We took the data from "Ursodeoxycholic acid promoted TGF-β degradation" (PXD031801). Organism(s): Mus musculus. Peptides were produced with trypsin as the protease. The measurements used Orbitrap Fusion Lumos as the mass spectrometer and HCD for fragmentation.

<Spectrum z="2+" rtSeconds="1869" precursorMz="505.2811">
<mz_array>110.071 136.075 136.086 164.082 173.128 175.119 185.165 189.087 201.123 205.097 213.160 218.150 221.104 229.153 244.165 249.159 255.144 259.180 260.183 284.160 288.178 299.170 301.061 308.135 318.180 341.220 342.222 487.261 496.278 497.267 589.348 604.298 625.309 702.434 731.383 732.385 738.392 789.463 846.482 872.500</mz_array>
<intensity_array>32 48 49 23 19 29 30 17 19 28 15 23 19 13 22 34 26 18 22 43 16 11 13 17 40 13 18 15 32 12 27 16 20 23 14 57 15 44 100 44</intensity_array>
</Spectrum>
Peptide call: [Delta:H(2)C(2)]-HGSLGFLPR (confidence 70%)
Peak annotations: 846.482 y8+ | 136.086 a1+ | 789.463 y7+ | 318.180 int(LGF) | 110.071 imm H | 496.278 p-H2O++ | 175.119 y1+ | 205.097 int(GF) | 589.348 y5+ | 255.144 y2-NH3+ | 702.434 y6+ | 164.082 b1+ | 625.309 b6+ | 201.123 int(SL) | 173.128 int(SL-CO) | 221.104 b2+ | 308.135 b3+ | 738.392 b7+